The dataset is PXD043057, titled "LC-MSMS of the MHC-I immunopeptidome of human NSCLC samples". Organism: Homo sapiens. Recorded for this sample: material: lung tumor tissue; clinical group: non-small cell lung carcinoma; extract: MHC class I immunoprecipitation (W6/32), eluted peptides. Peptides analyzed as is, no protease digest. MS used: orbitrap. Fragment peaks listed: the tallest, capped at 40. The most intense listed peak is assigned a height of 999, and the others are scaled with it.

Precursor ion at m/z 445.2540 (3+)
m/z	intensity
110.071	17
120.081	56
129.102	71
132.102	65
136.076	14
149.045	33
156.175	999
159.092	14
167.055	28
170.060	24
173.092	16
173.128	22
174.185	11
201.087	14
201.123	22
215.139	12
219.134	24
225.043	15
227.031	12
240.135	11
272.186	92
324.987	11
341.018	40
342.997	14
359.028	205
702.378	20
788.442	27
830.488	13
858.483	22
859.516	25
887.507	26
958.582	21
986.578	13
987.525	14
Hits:
- KEFVQRVVESL: high
Modified residues: none; Calculated mass: 1332.7402 Da; Matched intensity: 14%; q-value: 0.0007; Taxon: Homo sapiens; Neutral mass: 1332.740 Da
Peak labels: 132.102 is y1; 120.081 is imm(F); 788.442 is b6; 887.507 is b7; 859.516 is a7; 219.134 is y2; 201.123 is y2-H2O; 958.582 is a8; 986.578 is b8; 240.135 is b2-H2O